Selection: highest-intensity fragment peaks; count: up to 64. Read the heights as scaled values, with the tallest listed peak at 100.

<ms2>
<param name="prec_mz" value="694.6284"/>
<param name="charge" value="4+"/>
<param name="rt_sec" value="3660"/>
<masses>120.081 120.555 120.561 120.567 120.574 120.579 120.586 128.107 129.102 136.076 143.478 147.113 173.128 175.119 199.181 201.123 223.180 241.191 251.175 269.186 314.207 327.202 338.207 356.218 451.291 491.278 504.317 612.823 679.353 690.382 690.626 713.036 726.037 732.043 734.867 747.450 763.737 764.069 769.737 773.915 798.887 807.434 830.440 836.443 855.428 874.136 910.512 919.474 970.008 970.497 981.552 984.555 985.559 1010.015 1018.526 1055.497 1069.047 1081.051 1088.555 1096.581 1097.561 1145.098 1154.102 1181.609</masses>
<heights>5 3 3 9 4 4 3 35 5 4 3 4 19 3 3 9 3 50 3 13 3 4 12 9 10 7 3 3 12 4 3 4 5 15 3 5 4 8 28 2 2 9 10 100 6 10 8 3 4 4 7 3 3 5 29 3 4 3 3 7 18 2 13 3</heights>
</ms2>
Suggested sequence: (+42.01)-IISILGTPTKLENEQDAYSRPLFK - 65%; alternatively anything else - 35%
Explained peaks: y1 147.113, y4 504.317, y6 747.450, y7 910.512, y8 981.552, y8(2+) 491.278, y9 1096.581, y10(2+) 612.823, y13(2+) 798.887, y14(2+) 855.428, y15(2+) 919.474, y16(2+) 970.008, y17(2+) 1018.526, y17(3+) 679.353, y18(2+) 1069.047, y18(3+) 713.036, y19(2+) 1097.561, y19(3+) 732.043, y20(2+) 1154.102, y20(3+) 769.737, y21(3+) 807.434, y22(3+) 836.443, y23(3+) 874.136, b2 269.186, b3 356.218, y1-18 129.102, y17-17(2+) 1010.015, y19-18(2+) 1088.555, y20-18(2+) 1145.098, b2-18 251.175, b3-18 338.207, b4-18 451.291, a1 128.107, a2 241.191, int. IS-28 173.128, int. IS 201.123, int. ISI 314.207, int. PTK 327.202, F immonium 120.081, Y immonium 136.076

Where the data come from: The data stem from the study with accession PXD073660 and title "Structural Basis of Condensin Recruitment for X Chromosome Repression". The sample was prepared from Caenorhabditis elegans. Conditions of this sample: treatment: BS3 cross-linking; dose: 0.5 mM BS3; extract: in-gel trypsin digest of cross-linked bands. Digestion protease: trypsin. The measurements were made on Orbitrap Ascend.